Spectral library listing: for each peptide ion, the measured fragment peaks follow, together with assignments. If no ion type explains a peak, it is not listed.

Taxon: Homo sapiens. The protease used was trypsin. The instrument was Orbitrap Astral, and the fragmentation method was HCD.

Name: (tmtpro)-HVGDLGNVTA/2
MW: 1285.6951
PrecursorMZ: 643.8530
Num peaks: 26
110.071 98 imm(H)
172.071 54 int GN
173.092 28 y2-H2O
173.128 24 int VT-CO
186.123 57 int NV-CO
191.103 104 y2
201.123 75 int VT
214.117 27 int NV
229.117 23 int DL
272.124 47 int VGD
372.186 21 int GNVT
413.738 140 b5^2
414.279 38 a1
433.243 59 b6-H2O^2
442.254 999 b6^2
490.267 87 b7-H2O^2
490.757 41 b7-NH3^2
499.271 617 b7^2
513.349 25 a2
541.341 111 b2
548.803 95 b8^2
598.361 44 b3
713.388 294 b4
826.472 56 b5
883.489 104 b6
997.539 155 b7
How sure: 0.99

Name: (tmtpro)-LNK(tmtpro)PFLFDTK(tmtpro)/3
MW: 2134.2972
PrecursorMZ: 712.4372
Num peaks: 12
305.215 901 whole tag
418.300 768 b1
451.317 266 y1
482.822 597 b3^2
532.338 328 b2
552.368 249 y2
652.431 466 b6-H2O^2
667.392 418 y3
792.468 274 b8^2
814.455 509 y4
1057.581 357 y6-NH3
1171.665 999 y7
How sure: 0.99